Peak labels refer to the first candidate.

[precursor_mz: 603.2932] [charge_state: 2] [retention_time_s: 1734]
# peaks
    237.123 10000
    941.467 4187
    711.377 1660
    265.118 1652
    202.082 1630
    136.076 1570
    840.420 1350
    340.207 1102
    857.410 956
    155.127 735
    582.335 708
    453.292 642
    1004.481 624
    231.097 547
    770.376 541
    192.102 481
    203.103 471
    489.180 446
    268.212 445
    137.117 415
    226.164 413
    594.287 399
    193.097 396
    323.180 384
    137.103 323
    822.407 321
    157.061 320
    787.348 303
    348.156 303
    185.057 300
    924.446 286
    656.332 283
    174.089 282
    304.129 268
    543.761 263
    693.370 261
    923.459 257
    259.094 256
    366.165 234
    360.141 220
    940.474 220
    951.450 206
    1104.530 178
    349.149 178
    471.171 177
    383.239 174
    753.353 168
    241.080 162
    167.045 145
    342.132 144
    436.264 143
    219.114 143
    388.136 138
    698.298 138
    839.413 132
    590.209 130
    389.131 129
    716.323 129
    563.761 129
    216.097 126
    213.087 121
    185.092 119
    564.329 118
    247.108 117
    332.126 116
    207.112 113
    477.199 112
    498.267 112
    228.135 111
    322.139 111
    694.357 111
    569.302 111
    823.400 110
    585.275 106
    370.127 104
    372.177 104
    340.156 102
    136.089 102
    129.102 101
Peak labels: y1 = 155.127; y2 = 226.164; y3 = 340.207; y4 = 453.292; y5 = 582.335; y6 = 711.377; y7 = 840.420; y8 = 941.467; y9 = 1104.530; b2 = 265.118; b3 = 366.165; y1-H2O = 137.117; y3-NH3 = 323.180; y4-NH3 = 436.264; y5-H2O = 564.329; y6-H2O = 693.370; y7-H2O = 822.407; y7-NH3 = 823.400; y8-H2O = 923.459; y8-NH3 = 924.446; y9-H2O++ = 543.761; b2-H2O = 247.108; b3-H2O = 348.156; b4-H2O = 477.199; a2 = 237.123; prec-H2O++ = 594.287; int. TE-CO = 203.103; int. TE-H2O = 213.087; int. LN = 228.135; int. TE = 231.097; int. EE-H2O = 241.080; int. EE = 259.094; int. TEE-H2O = 342.132; int. TEE = 360.141; int. EEE-H2O = 370.127; int. EEL = 372.177; int. EEE = 388.136; int. TEEE = 489.180; imm. Y = 136.076
Matches: {"TYTEEELNAK[+8.0142]": "99%"}
Modifications: a heavy SILAC label on K10; Backbone bonds with an ion: 9 of 9; Source protein: [F-actin]-monooxygenase MICAL3 (MICAL3, Q7RTP6)

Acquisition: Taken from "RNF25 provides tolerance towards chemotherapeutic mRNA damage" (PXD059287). Sampled organism(s): Homo sapiens. Sample details: strain: HAP1; material: cells; dose: 5 µM; time: 4 hours; extract: diGly (ubiquitin remnant) peptide enrichment. The enzyme used for digestion was trypsin. Acquisition: HCD on Q Exactive Plus.